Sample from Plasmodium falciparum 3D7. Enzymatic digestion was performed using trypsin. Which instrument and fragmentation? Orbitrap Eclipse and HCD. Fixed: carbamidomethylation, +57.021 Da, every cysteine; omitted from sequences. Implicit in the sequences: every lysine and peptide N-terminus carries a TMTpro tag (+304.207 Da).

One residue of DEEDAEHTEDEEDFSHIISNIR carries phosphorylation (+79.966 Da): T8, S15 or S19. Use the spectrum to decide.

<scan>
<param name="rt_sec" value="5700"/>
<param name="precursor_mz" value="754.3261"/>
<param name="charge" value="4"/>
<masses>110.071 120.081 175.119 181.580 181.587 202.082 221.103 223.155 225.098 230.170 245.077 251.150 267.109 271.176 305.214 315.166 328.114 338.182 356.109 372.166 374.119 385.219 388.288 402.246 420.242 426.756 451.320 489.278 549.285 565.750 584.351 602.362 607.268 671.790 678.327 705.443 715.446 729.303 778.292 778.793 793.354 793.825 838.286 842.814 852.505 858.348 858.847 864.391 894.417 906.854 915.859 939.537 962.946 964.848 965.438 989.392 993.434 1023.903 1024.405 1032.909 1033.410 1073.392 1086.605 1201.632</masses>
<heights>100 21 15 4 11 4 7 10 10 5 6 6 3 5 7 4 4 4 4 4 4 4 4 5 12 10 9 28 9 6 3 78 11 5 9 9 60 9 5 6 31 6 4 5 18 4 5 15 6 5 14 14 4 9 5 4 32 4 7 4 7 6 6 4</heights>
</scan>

Site = T8; peptide = DEEDAEHT(ph)EDEEDFSHIISNIR. On the basis of y8 at 939.537, b13(2+) at 964.848 and y9 at 1086.605, the site that fits is T8, not S15. T8 fits y4 at 489.278, y5 at 602.362 and y6 at 715.446; the alternative, S19, fails to.

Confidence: secure
Fragment ions: 175.119 (y1), 402.246 (y3), 489.278 (y4), 602.362 (y5), 715.446 (y6), 852.505 (y7), 426.756 (y7(2+)), 939.537 (y8), 1086.605 (y9), 1201.632 (y10), 420.242 (b1), 549.285 (b2), 678.327 (b3), 793.354 (b4), 864.391 (b5), 993.434 (b6), 565.750 (b7(2+)), 778.292 (b10(2+)), 842.814 (b11(2+)), 964.848 (b13(2+)), 271.176 (y2-NH3), 385.219 (y3-NH3), 584.351 (y5-H2O), 607.268 (b8-H3PO4(2+)), 671.790 (b9-H3PO4(2+)), 729.303 (b10-H3PO4(2+)), 793.825 (b11-H3PO4(2+)), 858.348 (b12-H3PO4(2+)), 915.859 (b13-H3PO4(2+)), 989.392 (b14-H3PO4(2+)), 1032.909 (b15-H3PO4(2+)), 965.438 (a6), 202.082 (int. SN), 223.155 (int. HI-CO), 225.098 (int. SH), 245.077 (int. ED), 251.150 (int. HI), 267.109 (int. EH), 315.166 (int. ISN), 338.182 (int. SHI), 356.109 (int. EED-H2O), 372.166 (int. FSH), 374.119 (int. EED), 110.071 (imm. H), 120.081 (imm. F), 305.214 (whole tag), 778.793 (b10(2+) 13C), 858.847 (b12-H3PO4(2+) 13C), 1033.410 (b15-H3PO4(2+) 13C)